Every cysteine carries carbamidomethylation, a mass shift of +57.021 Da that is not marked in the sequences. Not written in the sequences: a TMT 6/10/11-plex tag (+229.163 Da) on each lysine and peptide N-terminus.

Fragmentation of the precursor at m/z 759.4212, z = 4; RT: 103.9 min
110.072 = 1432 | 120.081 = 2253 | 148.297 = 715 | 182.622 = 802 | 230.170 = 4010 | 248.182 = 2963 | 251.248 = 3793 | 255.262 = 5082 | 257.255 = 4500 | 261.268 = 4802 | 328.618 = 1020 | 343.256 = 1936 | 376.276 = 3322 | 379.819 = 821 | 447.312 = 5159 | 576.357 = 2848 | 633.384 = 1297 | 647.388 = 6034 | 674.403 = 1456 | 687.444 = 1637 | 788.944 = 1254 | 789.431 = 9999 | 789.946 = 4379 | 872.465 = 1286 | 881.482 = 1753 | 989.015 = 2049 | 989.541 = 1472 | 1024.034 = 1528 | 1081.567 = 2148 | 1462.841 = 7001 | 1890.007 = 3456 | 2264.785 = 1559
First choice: N(deam)GFIQSLKDDPSQSANLLAEAK
ID confidence: 0.80
Other contenders: NGFIQ(deam)SLKDDPSQSANLLAEAK 0.15
The doubt is over which residue is modified.
Taxon: Staphylococcus aureus
Peak assignments (top candidate):
110.072 = 1432 unassigned | 120.081 = 2253 immonium F | 148.297 = 715 unassigned | 182.622 = 802 unassigned | 230.170 = 4010 intact tag | 248.182 = 2963 unassigned | 251.248 = 3793 unassigned | 255.262 = 5082 unassigned | 257.255 = 4500 unassigned | 261.268 = 4802 unassigned | 328.618 = 1020 unassigned | 343.256 = 1936 unassigned | 376.276 = 3322 y1 | 379.819 = 821 unassigned | 447.312 = 5159 y2 | 576.357 = 2848 y3 | 633.384 = 1297 unassigned | 647.388 = 6034 y4 | 674.403 = 1456 b8++ | 687.444 = 1637 unassigned | 788.944 = 1254 unassigned | 789.431 = 9999 b10++ | 789.946 = 4379 unassigned | 872.465 = 1286 b12-H2O++ | 881.482 = 1753 b12++ | 989.015 = 2049 b14++ | 989.541 = 1472 unassigned | 1024.034 = 1528 unassigned | 1081.567 = 2148 b16++ | 1462.841 = 7001 b9 | 1890.007 = 3456 b13 | 2264.785 = 1559 unassigned

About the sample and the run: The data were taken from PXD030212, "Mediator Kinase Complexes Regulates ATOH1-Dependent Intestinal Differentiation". Source species: Mus musculus. The study asks how the Mediator kinases CDK8 and CDK19 control intestinal secretory cell differentiation. Mouse small intestinal organoids lacking both kinases were compared with wild-type organoids by phospho-proteomics, and Mediator and SWI/SNF interactors were identified by immunoprecipitation (MED1, MED12, ARID1A, IgG controls). The one deposited run is a TMT-multiplexed mix of conditions. Organoids lysed in NTEN buffer with protease/phosphatase inhibitors; immunoprecipitation with MED1, MED12, ARID1A or IgG on Protein A/G Dynabeads; TMT isobaric labelling; MS2 acquisition on Orbitrap Exploris 480. Sample conditions: material: small intestinal organoids. The digestion used trypsin. The experiment used Orbitrap Exploris 480 as its mass spectrometer.